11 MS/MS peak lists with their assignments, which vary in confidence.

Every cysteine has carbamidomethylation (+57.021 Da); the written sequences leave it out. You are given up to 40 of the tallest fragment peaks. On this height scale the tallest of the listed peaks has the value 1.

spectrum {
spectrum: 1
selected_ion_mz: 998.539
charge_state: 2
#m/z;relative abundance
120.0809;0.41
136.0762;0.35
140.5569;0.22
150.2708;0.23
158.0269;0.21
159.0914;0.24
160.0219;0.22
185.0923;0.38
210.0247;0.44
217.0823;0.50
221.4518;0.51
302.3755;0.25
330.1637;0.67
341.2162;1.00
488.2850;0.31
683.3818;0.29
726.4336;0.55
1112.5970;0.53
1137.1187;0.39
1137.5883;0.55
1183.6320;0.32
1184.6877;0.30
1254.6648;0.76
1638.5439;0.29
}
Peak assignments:
- 726.4336: y7
- 1112.5970: y11
- 1183.6320: y12
- 1254.6648: y13
- 217.0823: b2
- 330.1637: b3
Possible identities:
  SELIDAIAASADIPK(fo)AVAGR [long shot]

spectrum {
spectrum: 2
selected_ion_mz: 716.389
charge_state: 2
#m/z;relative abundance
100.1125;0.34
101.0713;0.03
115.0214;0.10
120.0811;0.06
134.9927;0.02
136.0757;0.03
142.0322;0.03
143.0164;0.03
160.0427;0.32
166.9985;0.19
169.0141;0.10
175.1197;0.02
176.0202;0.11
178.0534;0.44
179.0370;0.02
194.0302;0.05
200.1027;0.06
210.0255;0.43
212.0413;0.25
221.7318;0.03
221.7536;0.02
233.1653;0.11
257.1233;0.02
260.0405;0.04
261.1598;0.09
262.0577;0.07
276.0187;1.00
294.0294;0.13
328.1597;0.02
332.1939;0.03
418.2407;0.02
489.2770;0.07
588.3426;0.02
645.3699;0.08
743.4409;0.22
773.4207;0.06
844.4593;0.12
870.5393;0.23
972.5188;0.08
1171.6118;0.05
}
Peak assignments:
- 175.1197: y1
- 418.2407: y3
- 489.2770: y4
- 588.3426: y5
- 645.3699: y6
- 773.4207: y7
- 844.4593: y8
- 972.5188: y9
- 1171.6118: y11
- 261.1598: b2
- 332.1939: b3
- 233.1653: a2
- 101.0713: immonium Q
- 120.0811: immonium F
Possible identities:
  IFAQQAQGVASK(fo)R [very likely]
Monoisotopic mass: 1430.7630 Da

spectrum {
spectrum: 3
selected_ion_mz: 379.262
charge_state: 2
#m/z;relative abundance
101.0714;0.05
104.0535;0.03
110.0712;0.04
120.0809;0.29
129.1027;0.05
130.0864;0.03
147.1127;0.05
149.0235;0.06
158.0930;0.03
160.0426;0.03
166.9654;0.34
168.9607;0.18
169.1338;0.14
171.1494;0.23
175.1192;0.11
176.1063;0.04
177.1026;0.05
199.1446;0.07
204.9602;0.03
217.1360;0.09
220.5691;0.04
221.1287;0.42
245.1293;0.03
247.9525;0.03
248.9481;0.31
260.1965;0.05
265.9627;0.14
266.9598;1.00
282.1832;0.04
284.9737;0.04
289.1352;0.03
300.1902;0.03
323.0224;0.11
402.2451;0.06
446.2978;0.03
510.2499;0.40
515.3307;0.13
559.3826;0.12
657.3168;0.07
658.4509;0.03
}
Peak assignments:
- 147.1127: y1
- 260.1965: y2
- 446.2978: y4
- 559.3826: y5
- 658.4509: y6
- 199.1446: b2
- 129.1027: y1-H2O
- 130.0864: y1-NH3
- 171.1494: a2
Possible identities:
  VVLSVLK [toss-up]
  VVSVLIK [long shot]
The fragments do not clearly separate these candidates.

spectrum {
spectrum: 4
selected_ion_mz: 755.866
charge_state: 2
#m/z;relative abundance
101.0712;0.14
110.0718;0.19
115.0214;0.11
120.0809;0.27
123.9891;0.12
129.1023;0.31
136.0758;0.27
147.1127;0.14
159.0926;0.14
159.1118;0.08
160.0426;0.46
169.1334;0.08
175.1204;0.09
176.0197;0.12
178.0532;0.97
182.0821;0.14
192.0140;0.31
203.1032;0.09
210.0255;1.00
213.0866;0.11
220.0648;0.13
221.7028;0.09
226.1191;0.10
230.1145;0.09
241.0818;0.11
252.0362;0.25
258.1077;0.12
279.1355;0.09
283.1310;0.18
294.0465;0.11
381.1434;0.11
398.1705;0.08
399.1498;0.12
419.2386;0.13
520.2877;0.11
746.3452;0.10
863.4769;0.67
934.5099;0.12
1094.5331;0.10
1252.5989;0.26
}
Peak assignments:
- 175.1204: y1
- 419.2386: y3
- 520.2877: y4
- 863.4769: y7
- 934.5099: y8
- 1094.5331: y9
- 1252.5989: y11
- 258.1077: b2
- 241.0818: b2-NH3
- 398.1705: b4-H2O
- 399.1498: b4-NH3
- 101.0712: a1
- 230.1145: a2
- 746.3452: p-H2O 2+
- 120.0809: immonium F
Possible identities:
  QEGTCAPFVTPFR picked at isotope +1 [near certain]
Monoisotopic mass: 1508.7082 Da; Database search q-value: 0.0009

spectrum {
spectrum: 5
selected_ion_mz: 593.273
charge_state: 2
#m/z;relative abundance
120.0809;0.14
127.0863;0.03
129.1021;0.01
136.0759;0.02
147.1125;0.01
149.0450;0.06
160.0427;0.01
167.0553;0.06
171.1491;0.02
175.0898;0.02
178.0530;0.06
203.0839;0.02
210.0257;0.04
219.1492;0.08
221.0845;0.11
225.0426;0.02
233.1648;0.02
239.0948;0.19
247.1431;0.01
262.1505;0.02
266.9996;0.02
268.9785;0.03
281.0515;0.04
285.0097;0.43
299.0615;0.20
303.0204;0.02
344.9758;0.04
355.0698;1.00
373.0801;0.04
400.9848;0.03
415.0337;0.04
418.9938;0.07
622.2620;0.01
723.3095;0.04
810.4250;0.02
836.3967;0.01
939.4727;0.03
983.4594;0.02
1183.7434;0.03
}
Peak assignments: none
Possible identities: none found

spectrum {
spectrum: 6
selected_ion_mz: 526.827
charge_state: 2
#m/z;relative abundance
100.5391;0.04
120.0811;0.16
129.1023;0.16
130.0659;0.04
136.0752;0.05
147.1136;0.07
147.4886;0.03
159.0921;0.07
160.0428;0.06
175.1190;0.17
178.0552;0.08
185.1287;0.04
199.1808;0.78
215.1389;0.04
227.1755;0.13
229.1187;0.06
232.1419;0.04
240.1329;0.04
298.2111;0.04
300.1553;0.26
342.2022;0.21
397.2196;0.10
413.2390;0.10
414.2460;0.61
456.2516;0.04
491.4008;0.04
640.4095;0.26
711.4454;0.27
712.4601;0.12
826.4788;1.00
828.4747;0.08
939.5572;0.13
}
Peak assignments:
- 175.1190: y1
- 414.2460: y4
- 640.4095: y6
- 711.4454: y7
- 826.4788: y8
- 939.5572: y9
- 227.1755: b2
- 342.2022: b3
- 413.2390: b4
- 397.2196: y4-NH3
- 199.1808: a2
- 185.1287: AL internal
- 229.1187: LD internal
- 240.1329: PAA internal
- 298.2111: ALL internal
- 300.1553: LDA internal
Possible identities:
  ILDALLPAAR [near certain]
Monoisotopic mass: 1051.6390 Da; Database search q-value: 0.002

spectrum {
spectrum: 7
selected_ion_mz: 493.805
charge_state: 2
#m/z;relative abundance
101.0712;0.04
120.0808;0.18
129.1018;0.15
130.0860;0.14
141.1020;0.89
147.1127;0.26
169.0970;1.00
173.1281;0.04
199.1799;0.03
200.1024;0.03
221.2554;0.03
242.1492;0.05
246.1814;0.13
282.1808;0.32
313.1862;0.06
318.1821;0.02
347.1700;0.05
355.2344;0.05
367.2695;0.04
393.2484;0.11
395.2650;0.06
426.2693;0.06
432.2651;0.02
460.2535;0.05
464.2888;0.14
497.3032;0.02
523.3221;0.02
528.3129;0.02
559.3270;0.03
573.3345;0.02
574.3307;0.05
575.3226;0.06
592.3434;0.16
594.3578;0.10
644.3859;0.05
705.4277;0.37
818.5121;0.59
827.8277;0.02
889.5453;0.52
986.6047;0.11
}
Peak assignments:
- 147.1127: y1
- 246.1814: y2
- 393.2484: y3
- 464.2888: y4
- 592.3434: y5
- 705.4277: y6
- 818.5121: y7
- 889.5453: y8
- 169.0970: b2
- 282.1808: b3
- 395.2650: b4
- 523.3221: b5
- 594.3578: b6
- 129.1018: y1-H2O
- 130.0860: y1-NH3
- 575.3226: y5-NH3
- 141.1020: a2
- 367.2695: a4
- 986.6047: p
- 200.1024: QA internal
- 242.1492: LQ internal
- 313.1862: LQA internal
- 318.1821: AFV internal
- 347.1700: QAF internal
- 355.2344: LLQ internal
- 426.2693: ALLQ internal
- 460.2535: LQAF internal
- 101.0712: immonium Q
- 120.0808: immonium F
Possible identities:
  PALLQAFVK [near certain]
Monoisotopic mass: 985.5961 Da; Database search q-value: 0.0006

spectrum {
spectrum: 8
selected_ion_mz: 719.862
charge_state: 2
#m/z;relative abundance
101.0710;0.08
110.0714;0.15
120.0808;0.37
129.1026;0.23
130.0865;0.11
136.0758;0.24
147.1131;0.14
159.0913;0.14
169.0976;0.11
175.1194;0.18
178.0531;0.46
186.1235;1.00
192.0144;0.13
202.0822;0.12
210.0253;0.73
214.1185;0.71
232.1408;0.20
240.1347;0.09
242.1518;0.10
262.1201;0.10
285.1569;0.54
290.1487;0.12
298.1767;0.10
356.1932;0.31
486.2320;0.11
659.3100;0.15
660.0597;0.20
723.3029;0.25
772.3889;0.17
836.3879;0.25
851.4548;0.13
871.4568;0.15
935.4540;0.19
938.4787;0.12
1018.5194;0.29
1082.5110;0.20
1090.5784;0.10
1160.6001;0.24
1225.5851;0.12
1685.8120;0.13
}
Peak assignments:
- 175.1194: y1
- 232.1408: y2
- 723.3029: y6
- 836.3879: y7
- 935.4540: y8
- 1082.5110: y9
- 214.1185: b2
- 285.1569: b3
- 356.1932: b4
- 659.3100: y6-CH4SO
- 772.3889: y7-CH4SO
- 871.4568: y8-CH4SO
- 1160.6001: y11-CH4SO
- 486.2320: b5-NH3
- 186.1235: a2
- 242.1518: VAA internal
- 290.1487: AAF internal
- 101.0710: immonium Q
- 120.0808: immonium F
Possible identities:
  NVAAFVLTQM(ox)DGR picked at isotope +1 [near certain]
Monoisotopic mass: 1436.7082 Da; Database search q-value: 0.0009

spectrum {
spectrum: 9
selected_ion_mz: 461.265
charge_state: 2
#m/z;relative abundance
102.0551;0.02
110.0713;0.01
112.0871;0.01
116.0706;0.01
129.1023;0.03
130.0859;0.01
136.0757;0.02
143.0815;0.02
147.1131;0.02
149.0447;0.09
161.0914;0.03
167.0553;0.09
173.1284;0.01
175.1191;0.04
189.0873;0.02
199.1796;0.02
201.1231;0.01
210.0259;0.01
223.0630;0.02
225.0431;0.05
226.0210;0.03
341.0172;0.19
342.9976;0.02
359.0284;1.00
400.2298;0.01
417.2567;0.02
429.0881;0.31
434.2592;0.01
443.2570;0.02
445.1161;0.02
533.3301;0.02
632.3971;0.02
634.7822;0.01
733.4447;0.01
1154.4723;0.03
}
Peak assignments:
- 147.1131: y1
- 434.2592: y4
- 533.3301: y5
- 632.3971: y6
- 733.4447: y7
- 189.0873: b2
- 129.1023: y1-H2O
- 130.0859: y1-NH3
- 161.0914: a2
Possible identities:
  TSTVVSTVK [very likely]
Monoisotopic mass: 920.5179 Da; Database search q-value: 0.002

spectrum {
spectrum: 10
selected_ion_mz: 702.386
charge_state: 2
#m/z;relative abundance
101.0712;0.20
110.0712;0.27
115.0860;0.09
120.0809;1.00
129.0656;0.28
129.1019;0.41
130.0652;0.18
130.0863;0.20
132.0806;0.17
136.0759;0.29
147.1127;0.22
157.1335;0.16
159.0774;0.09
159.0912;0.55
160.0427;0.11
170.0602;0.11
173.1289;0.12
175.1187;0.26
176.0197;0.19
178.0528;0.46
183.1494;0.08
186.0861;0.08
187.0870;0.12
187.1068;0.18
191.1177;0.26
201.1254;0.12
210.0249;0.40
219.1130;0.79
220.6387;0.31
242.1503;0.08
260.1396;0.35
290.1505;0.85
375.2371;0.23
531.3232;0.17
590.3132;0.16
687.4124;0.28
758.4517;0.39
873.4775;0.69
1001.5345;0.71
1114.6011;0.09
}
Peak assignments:
- 175.1187: y1
- 375.2371: y3
- 531.3232: y4
- 687.4124: y6
- 758.4517: y7
- 873.4775: y8
- 1001.5345: y9
- 219.1130: b2
- 290.1505: b3
- 191.1177: a2
- 129.0656: AG internal
- 242.1503: LQ internal
- 101.0712: immonium Q
- 120.0809: immonium F
Possible identities:
  FAALQDAGVK(fo)TVR [very likely]
Monoisotopic mass: 1402.7569 Da; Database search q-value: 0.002

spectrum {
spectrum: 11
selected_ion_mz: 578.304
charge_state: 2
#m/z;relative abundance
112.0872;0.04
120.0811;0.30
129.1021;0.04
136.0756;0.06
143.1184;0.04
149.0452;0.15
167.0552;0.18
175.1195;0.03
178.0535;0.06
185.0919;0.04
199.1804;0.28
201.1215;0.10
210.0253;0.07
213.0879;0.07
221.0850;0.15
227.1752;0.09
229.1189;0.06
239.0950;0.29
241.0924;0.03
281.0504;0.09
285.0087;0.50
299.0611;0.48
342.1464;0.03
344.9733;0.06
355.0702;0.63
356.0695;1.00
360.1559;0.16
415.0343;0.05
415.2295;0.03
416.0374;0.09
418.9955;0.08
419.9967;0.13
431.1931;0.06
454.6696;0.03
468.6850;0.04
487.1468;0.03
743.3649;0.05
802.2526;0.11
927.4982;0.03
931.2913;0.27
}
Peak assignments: none
Possible identities: none found

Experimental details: Proteolysis: trypsin. MS used: Orbitrap Fusion. Fragment m/z values are singly charged equivalents where a charge could be assigned, and as recorded otherwise.